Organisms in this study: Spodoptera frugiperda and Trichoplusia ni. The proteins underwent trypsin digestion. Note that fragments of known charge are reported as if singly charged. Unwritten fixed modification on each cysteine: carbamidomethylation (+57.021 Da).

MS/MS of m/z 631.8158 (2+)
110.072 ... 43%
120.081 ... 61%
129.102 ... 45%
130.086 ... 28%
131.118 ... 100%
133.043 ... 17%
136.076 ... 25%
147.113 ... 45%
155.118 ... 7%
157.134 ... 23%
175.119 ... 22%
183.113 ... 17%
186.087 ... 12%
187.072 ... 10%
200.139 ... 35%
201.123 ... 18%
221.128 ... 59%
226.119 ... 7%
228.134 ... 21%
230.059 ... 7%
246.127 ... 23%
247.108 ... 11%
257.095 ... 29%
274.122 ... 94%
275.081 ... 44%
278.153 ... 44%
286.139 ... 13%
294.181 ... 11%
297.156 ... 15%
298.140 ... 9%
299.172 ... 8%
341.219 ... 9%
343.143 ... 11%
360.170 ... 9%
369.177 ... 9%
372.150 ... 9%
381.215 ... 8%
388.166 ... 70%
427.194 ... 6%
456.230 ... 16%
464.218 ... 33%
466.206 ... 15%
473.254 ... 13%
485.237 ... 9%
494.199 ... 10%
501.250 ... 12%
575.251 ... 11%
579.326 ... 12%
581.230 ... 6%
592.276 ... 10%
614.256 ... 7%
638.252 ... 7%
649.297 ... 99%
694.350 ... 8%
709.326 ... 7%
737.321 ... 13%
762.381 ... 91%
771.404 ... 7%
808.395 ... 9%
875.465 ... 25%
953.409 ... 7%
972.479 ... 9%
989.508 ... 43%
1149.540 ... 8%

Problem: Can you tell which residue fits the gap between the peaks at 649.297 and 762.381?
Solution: Taking the difference yields 113.084, in agreement with leucine or isoleucine (L/I), residue mass 113.084.

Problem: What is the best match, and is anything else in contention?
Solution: {"LCNILGQGEMK": "99%"}

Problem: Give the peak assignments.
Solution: 129.102 y1-18; 130.086 y1-17; 133.043 C(cam) immonium; 147.113 y1; 186.087 int. GQ; 187.072 int. GE; 200.139 int. NI-28; 228.134 int. NI; 246.127 a2; 274.122 b2; 275.081 int. CN; 278.153 y2; 299.172 int. LGQ; 341.219 int. NIL; 360.170 a3; 372.150 int. GQGE; 388.166 b3; 464.218 y4; 473.254 a4; 501.250 b4; 575.251 y5-17; 592.276 y5; 649.297 y6; 762.381 y7; 875.465 y8; 972.479 y9-17; 989.508 y9; 1149.540 y10

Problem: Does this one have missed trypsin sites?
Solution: No missed sites.